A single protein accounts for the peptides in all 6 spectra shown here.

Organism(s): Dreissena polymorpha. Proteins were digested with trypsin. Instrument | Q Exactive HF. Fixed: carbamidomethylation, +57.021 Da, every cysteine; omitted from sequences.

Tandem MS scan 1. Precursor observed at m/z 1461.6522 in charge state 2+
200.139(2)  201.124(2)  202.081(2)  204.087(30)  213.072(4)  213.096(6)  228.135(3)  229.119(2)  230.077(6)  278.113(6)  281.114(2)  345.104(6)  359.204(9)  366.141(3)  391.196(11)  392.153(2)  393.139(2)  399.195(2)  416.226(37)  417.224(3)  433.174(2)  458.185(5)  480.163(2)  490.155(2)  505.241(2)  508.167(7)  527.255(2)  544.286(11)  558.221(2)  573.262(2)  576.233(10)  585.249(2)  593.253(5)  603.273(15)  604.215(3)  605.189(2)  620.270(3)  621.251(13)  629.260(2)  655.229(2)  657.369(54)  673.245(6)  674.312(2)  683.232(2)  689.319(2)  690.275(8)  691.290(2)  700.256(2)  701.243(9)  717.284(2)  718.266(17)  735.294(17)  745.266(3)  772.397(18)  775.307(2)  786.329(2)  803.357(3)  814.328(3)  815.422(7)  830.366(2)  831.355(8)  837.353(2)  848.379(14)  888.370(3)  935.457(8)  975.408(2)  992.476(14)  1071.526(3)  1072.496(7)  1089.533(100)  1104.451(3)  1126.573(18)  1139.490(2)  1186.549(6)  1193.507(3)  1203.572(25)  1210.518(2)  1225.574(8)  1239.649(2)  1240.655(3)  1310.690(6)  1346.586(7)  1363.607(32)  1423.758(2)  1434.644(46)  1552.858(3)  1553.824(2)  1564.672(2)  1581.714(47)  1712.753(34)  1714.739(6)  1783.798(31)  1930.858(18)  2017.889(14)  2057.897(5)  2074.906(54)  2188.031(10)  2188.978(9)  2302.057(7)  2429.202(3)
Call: LDDNYNIGSFAMFACNPGYDLQGPSR
P(correct): 0.99
Ion assignments:
y3 359.204
y4 416.226
y5 544.286
y6 657.369
y7 772.397
y8 935.457
y9 992.476
y10 1089.533
y11 1203.572
y12 1363.607
y13 1434.644
y14 1581.714
y15 1712.753
y16 1783.798
y17 1930.858
y18 2017.889
y19 2074.906
y21 2302.057
b2 229.119
b4 458.185
b5 621.251
b6 735.294
b7 848.379
b10 1139.490
y4-NH3 399.195
y5-NH3 527.255
y10-H2O 1071.526
y11-NH3 1186.549
y12-NH3 1346.586
y14-NH3 1564.672
y19-NH3 2057.897
b6-H2O 717.284
b6-NH3 718.266
b7-H2O 830.366
b7-NH3 831.355
b8-NH3 888.370
b9-NH3 975.408
b11-NH3 1193.507
a2 201.124
a5 593.253
int. NI-CO 200.139
int. DN-CO 202.081
int. NI 228.135
int. DN 230.077
int. NY 278.113
int. DDN 345.104
int. YNI 391.196
int. NYN 392.153
int. DNY 393.139
int. PGYD 433.174
int. NYNI 505.241
int. DDNY 508.167
int. PGYDLQ 674.312

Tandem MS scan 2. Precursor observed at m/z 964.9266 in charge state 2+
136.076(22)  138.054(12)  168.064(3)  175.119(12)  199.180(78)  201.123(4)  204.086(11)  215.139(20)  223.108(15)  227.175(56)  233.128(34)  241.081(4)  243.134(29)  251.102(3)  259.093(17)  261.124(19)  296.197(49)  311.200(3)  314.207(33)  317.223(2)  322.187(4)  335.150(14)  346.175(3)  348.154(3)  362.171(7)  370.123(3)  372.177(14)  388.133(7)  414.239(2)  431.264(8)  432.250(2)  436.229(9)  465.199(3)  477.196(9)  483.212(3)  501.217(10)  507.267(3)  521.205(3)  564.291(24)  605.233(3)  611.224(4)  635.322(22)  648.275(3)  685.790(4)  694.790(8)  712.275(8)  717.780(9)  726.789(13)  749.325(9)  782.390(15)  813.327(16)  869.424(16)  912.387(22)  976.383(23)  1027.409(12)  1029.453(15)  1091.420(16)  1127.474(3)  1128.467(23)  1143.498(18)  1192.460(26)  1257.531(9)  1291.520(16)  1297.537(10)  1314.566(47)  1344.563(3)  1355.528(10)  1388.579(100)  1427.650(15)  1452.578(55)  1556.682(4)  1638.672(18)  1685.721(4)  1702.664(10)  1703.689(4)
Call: LISYPYTDYTTM[+15.9949]ECR
P(correct): 0.99
Ion assignments:
y1 175.119
y2 335.150
y4 611.224
y5 712.275
y6 813.327
y7 976.383
y8 1091.420
y9 1192.460
y10 1355.528
y11 1452.578
y11^2 726.789
y13 1702.664
b2 227.175
b3 314.207
y5-CH4SO 648.275
y6-CH4SO 749.325
y7-CH4SO 912.387
y8-CH4SO 1027.409
y9-CH4SO 1128.467
y10-CH4SO 1291.520
y11-CH4SO 1388.579
y11-CH4SO^2 694.790
y11-H2O^2 717.780
y13-CH4SO 1638.672
b3-H2O 296.197
a2 199.180
int. SYP 348.154
int. PYT 362.171
int. PYTD 477.196
immonium Y 136.076

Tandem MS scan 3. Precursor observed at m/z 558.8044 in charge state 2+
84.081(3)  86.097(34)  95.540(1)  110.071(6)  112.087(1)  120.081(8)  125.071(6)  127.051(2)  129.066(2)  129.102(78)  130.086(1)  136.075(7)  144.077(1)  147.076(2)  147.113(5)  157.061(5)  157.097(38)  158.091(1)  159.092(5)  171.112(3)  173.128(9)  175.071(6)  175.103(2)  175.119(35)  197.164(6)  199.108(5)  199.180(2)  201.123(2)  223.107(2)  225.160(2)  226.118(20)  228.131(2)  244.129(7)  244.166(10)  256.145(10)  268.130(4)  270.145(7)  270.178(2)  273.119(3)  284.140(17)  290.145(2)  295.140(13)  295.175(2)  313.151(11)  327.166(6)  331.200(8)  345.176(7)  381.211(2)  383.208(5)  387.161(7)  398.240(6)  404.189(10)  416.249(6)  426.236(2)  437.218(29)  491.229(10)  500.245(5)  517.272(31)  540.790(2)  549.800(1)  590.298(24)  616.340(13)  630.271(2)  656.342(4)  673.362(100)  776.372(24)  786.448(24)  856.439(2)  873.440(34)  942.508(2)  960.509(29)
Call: GVSSLGVLNDR
P(correct): 0.99
Ion assignments:
y1 175.119
y2 290.145
y3 404.189
y4 517.272
y5 616.340
y6 673.362
y7 786.448
y9 960.509
b2 157.097
b3 244.129
y1-NH3 158.091
y2-NH3 273.119
y3-NH3 387.161
y4-NH3 500.245
y6-NH3 656.342
y9-H2O 942.508
b3-H2O 226.118
b4-H2O 313.151
b5-H2O 426.236
a2 129.102
prec-H2O^2 549.800
int. SS-CO 147.076
int. SS-H2O 157.061
int. LG 171.112
int. SL-CO 173.128
int. SS 175.071
int. SL 201.123
int. SSLG 345.176
immonium L/I 86.097
immonium R-NH3 112.087

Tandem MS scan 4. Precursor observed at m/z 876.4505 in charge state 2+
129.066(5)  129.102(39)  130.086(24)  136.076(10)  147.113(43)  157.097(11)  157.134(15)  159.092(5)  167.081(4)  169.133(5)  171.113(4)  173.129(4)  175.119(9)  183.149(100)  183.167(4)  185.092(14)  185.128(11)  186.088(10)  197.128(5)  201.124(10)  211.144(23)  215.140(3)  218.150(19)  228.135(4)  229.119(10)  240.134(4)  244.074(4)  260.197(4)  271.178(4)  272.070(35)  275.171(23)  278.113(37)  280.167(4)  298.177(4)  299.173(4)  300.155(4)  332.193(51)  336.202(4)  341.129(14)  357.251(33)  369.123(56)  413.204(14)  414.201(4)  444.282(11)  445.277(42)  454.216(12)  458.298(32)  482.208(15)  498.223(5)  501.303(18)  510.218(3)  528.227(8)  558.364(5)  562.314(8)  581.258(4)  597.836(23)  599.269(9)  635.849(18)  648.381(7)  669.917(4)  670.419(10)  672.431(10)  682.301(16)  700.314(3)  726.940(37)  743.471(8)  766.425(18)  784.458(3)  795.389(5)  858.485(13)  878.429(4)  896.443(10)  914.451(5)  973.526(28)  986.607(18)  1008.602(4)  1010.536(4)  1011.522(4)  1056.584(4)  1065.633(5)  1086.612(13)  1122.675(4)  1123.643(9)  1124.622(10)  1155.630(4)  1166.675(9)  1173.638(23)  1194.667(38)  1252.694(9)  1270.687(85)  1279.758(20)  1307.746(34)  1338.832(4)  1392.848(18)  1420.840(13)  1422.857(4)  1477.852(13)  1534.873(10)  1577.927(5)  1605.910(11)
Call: [-17.0265]-QCPLPSIDDATITPIK
P(correct): 0.99
Ion assignments:
y1 147.113
y2 260.197
y3 357.251
y4 458.298
y6 672.431
y7 743.471
y9 973.526
y10 1086.612
y11 1173.638
y12 1270.687
y12^2 635.849
b2 272.070
b3 369.123
b4 482.208
y1-H2O 129.102
y1-NH3 130.086
y11-H2O 1155.630
a2 244.074
a3 341.129
a4 454.216
int. LPS-H2O 280.167
int. LPS 298.177
int. PSID 413.204
int. PSIDD 528.227
int. PSIDDA 599.269
Probably co-isolated: ALDNPVRPFLAILGGAK (2+), giving b2 185.128, y2 218.150, y3 275.171, b3 300.155, y4 332.193, b4 414.201, y5 445.277, y6 558.364, b7 766.425, y10 986.607, b11 1194.667, b12 1307.746, y13 1338.832, b13 1420.840, b14 1477.852, b15 1534.873, b16 1605.910

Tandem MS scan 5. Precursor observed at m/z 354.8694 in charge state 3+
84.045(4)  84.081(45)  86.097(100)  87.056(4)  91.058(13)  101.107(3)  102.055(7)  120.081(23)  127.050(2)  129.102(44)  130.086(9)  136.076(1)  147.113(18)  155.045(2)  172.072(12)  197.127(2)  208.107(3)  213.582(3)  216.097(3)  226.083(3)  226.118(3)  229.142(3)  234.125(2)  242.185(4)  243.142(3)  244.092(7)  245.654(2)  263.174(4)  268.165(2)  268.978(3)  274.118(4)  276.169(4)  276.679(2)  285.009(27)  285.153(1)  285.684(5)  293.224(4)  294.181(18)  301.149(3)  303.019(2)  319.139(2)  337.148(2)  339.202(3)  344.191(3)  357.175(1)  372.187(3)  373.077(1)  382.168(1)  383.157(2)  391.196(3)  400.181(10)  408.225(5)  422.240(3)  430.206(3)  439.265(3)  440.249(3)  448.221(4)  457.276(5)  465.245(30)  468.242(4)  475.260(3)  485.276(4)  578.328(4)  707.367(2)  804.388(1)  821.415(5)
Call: IKNELGNFK
P(correct): 0.99
Ion assignments:
y1 147.113
y2 294.181
y3 408.225
y4 465.245
y5 578.328
y6 707.367
y7 821.415
y8^2 475.260
b2 242.185
b4 485.276
b4^2 243.142
y1-H2O 129.102
y1-NH3 130.086
y2-H2O 276.169
y3-NH3 391.196
y4-NH3 448.221
y7-NH3 804.388
b3-NH3 339.202
b4-NH3 468.242
a4 457.276
int. GN 172.072
int. NE-CO 216.097
int. NE-H2O 226.083
int. NE 244.092
int. LGN 285.153
int. GNF 319.139
int. NEL 357.175
int. KNE 372.187
immonium E-H2O 84.045
immonium K-NH3 84.081
immonium L/I 86.097
immonium N 87.056
immonium K 101.107
immonium E 102.055
immonium F 120.081

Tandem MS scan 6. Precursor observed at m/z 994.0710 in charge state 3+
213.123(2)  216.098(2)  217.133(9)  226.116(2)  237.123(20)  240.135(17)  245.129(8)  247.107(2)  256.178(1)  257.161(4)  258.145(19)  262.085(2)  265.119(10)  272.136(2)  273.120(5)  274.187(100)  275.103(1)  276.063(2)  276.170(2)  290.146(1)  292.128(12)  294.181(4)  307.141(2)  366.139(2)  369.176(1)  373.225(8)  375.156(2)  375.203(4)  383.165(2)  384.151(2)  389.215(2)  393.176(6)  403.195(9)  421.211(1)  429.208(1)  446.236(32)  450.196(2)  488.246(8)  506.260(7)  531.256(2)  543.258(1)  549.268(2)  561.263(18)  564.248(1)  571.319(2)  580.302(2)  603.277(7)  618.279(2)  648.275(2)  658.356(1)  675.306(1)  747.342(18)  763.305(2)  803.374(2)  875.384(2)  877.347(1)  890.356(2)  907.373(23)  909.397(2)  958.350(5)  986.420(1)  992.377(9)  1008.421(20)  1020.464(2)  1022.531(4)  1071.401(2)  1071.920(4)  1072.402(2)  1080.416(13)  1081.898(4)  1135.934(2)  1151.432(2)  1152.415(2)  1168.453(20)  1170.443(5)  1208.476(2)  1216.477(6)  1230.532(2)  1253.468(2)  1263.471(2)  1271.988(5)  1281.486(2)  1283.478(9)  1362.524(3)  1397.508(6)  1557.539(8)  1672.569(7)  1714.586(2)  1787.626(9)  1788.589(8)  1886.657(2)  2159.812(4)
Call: GVTYQSGQPFKDDCNDCTCWDGDVR
P(correct): 0.99
Ion assignments:
y2 274.187
y3 389.215
y4 446.236
y5 561.263
y6 747.342
y7 907.373
y8 1008.421
y9 1168.453
y10 1283.478
y11 1397.508
y12 1557.539
y13 1672.569
y15^2 958.350
y17 2159.812
y17^2 1080.416
y20^2 1216.477
b3 258.145
b4 421.211
b5 549.268
y2-H2O 256.178
y2-NH3 257.161
y4-NH3 429.208
y5-H2O 543.258
y9-NH3 1151.432
y17-H2O^2 1071.401
y18-NH3^2 1135.934
y21-NH3^2 1271.988
b3-H2O 240.135
b4-H2O 403.195
b5-H2O 531.256
b7-H2O 675.306
b8-H2O 803.374
int. QS 216.098
int. PF-CO 217.133
int. QP 226.116
int. TY-CO 237.123
int. PF 245.129
int. TY-H2O 247.107
int. CT 262.085
int. TY 265.119
int. QSG 273.120
int. DC 276.063
int. FK 276.170
int. YQ 292.128
int. PFK 373.225
int. TYQ 393.176
int. PFKDD 603.277
int. PFKDDC 763.305

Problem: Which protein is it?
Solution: Sushi, von Willebrand factor type A, EGF and pentraxin domain-containing protein 1 (DPMN_153624, A0A9D4J685).

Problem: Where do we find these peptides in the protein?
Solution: LDDNYNIGSFAMFACNPGYDLQGPSR (96-121), IKNELGNFK (313-321), LISYPYTDYTTMECR (322-336), GVSSLGVLNDR (385-395), QCPLPSIDDATITPIK (715-730), GVTYQSGQPFKDDCNDCTCWDGDVR (1265-1289).

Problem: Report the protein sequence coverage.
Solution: The peptides cover 102 of the 1313 residues, i.e. 8%.